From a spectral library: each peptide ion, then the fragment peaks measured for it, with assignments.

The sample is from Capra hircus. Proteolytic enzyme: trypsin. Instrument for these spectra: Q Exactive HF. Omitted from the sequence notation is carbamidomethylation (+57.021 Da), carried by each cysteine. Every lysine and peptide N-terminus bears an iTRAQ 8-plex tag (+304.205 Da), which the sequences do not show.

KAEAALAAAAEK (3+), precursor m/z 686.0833
101.07 3
103.09 4
110.07 10
129.10 4
130.09 4
139.09 5
141.09 17
141.10 4
143.08 3
143.11 8
145.10 21
147.11 25
149.12 9
157.10 4
159.10 11
163.11 12
165.12 6
170.10 3
181.62 4
186.10 4
188.11 6
191.11 5
201.18 56
203.18 44
205.19 16
219.19 35
220.19 4
221.19 28
222.14 3
223.20 16
227.43 6
233.13 3
248.15 4
279.19 7
305.21 19 intact tag
369.26 11 b1(2+)
390.30 5
418.29 26
433.26 7
447.32 4
449.20 3
451.31 24 y1
455.30 5
461.29 3
462.33 4
469.29 21 b3(2+)
475.31 9
490.82 4
504.81 20 b4(2+)
517.36 4
526.34 9
538.35 8
540.33 38 b5(2+)
560.40 6
580.35 6 y2
582.87 11
588.40 8
595.37 16
596.87 19 b6(2+)
606.35 3
632.40 14 b7(2+)
632.89 15
646.40 3
651.39 7 y3
667.91 4 b8(2+)
668.41 6 b8(2+)+i
677.40 7
691.44 7
704.42 4 y4-H2O
710.40 5
719.44 5
722.43 5 y4
733.44 4
737.49 5
762.48 8
793.48 5
834.46 45
841.43 7
850.47 4
864.49 4 y6
920.52 4
921.51 7
938.53 6
939.51 24
954.52 14
1030.64 4
1049.59 21
1066.64 5
1067.61 100
1149.63 5
1151.63 6
1153.63 21
1205.68 3
1207.69 6
1211.70 11
1213.72 6
1223.71 5
1225.70 17
1229.71 26
1231.72 10
Assignment confidence: very high

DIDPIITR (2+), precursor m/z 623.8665
101.07 10
102.06 7
110.07 47
110.08 3
112.09 5 immonium R-NH3
127.09 4
129.07 3
129.10 5
130.05 3
130.06 4
136.08 6
139.09 6
141.09 8
141.10 5
143.11 5
145.10 11
147.11 17
149.12 4
153.11 4
157.10 4
158.09 6 y1-NH3
159.09 7
159.10 8
163.10 3
163.11 9
165.12 4
169.10 2
171.11 2
175.12 30 y1
183.11 2
183.15 10
187.11 4
201.18 36
203.18 26
205.19 13
211.14 14
215.14 3
219.19 15
221.11 4
221.19 12
223.20 6
231.31 2
258.09 5
259.14 7 y2-NH3
274.69 4
275.17 2
276.17 5 y2
305.21 10
322.24 4
323.22 3
324.23 6 internal PII
362.23 5
372.22 5 y3-NH3
389.25 3 y3
391.19 3
404.28 10
405.16 4
418.29 9
420.24 37 b1
421.30 2
434.26 3
435.28 3
451.31 15
498.24 17
508.33 7
533.32 5 b2
535.26 9
548.37 5
549.29 3
555.36 2
562.34 3
570.35 3
572.87 5
581.37 7 y5-H2O
582.36 7 y5-NH3
599.39 100 y5
604.79 6
606.31 7
607.41 3
641.85 3
648.35 36 b3
651.38 3
675.34 3
692.36 16
704.43 4
714.42 3 y6
724.40 3
730.41 5
745.40 4 b4
753.38 4
765.35 12
827.50 7 y7
829.44 2
858.48 5 b5
942.53 11
944.52 3
995.45 7
1026.56 4
1100.64 4
1104.61 3
Assignment confidence: very high